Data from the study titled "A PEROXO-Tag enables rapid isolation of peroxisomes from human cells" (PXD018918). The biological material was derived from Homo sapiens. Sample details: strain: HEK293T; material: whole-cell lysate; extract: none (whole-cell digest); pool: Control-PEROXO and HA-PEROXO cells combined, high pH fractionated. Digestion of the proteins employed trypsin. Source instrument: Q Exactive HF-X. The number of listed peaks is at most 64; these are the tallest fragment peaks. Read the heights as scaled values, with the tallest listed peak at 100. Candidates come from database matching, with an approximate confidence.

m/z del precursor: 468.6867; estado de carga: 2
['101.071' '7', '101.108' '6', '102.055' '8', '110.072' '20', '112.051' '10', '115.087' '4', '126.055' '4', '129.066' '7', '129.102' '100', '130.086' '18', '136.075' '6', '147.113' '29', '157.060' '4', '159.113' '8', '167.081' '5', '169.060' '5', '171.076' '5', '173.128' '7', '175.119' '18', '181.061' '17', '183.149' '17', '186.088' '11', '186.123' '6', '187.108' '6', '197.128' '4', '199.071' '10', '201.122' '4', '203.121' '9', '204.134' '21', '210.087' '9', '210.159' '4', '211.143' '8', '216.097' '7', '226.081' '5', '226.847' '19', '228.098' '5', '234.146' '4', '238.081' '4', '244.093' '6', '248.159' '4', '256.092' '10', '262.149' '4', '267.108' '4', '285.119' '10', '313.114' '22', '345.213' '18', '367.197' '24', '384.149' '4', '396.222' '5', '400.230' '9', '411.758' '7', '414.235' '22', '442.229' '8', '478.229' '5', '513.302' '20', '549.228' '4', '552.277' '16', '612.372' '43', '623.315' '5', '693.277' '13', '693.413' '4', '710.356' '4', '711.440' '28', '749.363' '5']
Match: NEGSC(+45.99)GPAR - high, 90%
PTMs: methylthio (MMTS) blocking on C5
Theoretical neutral mass: 935.3589 Da
Precursor mass error: -0.1 ppm
Bond coverage: 4 of 8
Organism: Homo sapiens
Labelled peaks:
- y1, 175.12
- y7, 693.28
- y4, 400.23
- immonium E, 102.06
- a2, 216.10
- b2, 244.09
- b2-18, 226.08
- y5, 549.23